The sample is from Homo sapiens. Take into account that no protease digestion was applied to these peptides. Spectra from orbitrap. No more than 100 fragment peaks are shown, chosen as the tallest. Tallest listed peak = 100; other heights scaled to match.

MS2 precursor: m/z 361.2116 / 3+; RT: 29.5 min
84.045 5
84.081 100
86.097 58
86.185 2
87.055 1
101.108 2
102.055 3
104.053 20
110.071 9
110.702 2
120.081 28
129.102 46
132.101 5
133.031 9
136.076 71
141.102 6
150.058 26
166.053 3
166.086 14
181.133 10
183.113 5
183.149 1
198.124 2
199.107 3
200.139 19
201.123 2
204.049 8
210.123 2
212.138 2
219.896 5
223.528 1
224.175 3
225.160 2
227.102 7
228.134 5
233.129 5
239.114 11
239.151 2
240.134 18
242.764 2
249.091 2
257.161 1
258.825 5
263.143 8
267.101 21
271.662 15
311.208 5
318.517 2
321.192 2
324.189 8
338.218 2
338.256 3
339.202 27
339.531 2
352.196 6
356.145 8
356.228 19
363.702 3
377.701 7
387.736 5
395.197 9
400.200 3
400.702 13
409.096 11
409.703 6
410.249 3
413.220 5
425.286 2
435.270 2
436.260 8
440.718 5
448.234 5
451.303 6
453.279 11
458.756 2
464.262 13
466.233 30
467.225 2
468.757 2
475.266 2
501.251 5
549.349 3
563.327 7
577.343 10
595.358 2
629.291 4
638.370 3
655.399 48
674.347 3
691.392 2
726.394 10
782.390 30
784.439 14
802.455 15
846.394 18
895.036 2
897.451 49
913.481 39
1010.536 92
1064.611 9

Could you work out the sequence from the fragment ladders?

Precursor neutral mass is 1080.613 Da (m/z 361.2116, charge state 3+).

y series, read from the C-terminus, starting from water plus a proton (19.018):
y1 150.058: +131.040 = M
y2 263.143: +113.085 = L/I
y3 400.200: +137.057 = H
y4 501.251: +101.051 = T
y6 726.394: +225.143 = tentatively K + P, order unknown
Going from the last y ion to the whole peptide (MH+): 355.23 = an unassigned stretch

b ladder as read from the N-terminus, with a proton (1.007) as the base:
b2 257.161: +256.154 = tentatively K + Q, order unknown
b3 356.228: +99.067 = V
b4 453.279: +97.051 = P

Given the precursor mass, the b ion at 453.279 and the y ion at 501.251 break bonds that are 128.10 apart: K

That gives [256.154]VPKTHLM; these steps do not settle the rest. Each L may be isoleucine.

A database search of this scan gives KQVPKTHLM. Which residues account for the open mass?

256.154: KQ, 256.154 by calculation
Calculated mass 1080.611 Da; observed 1080.613 Da.

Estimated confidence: 0.99
Ion assignments: imm(Q-NH3) 84.05; imm(K-NH3) 84.08; imm(L/I) 86.10; a1 101.11; imm(M) 104.05; imm(H) 110.07; b2-H2O(2+) 120.08; y1 150.06; b2-H2O 239.15; b2-NH3 240.13; b2 257.16; y2 263.14; b3-H2O 338.22; b3-NH3 339.20; THL internal 352.20; b3 356.23; y6(2+) 363.70; y3 400.20; b7(2+) 410.25; a4 425.29; b4-H2O 435.27; b4-NH3 436.26; b4 453.28; PKTH internal 464.26; y8-NH3(2+) 468.76; y4 501.25; PKTHL internal 577.34; y6 726.39; b7-NH3 802.46